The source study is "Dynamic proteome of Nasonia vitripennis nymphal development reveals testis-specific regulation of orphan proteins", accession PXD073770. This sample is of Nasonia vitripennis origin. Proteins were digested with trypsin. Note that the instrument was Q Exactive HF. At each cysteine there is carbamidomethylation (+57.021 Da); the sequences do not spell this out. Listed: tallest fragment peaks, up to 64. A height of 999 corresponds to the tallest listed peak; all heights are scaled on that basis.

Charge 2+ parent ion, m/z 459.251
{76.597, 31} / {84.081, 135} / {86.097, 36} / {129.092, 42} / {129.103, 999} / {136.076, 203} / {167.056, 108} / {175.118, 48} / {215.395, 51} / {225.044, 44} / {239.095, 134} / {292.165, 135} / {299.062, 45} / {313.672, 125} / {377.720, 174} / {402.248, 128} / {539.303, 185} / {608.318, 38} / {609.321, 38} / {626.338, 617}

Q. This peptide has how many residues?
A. It contains 7 residues.

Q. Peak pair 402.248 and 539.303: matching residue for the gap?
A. Subtraction gives 137.055, which matches the residue mass of histidine (H) (137.059).

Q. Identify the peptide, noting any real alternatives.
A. YKSHLNR (prob. 98%)

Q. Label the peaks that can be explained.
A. 84.081: Imm-K-NH3, 86.097: Imm-L/I, 136.076: Imm-Y, 175.118: y1, 292.165: b2, 313.672: y5^2, 377.720: y6^2, 402.248: y3, 539.303: y4, 608.318: y5-H2O, 626.338: y5

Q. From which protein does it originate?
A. Uncharacterized protein (A0A7M7TCF4), residues 452 to 458.

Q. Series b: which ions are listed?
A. b2.

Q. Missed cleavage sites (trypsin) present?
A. The missed-cleavage count is 1, with no cut after K2.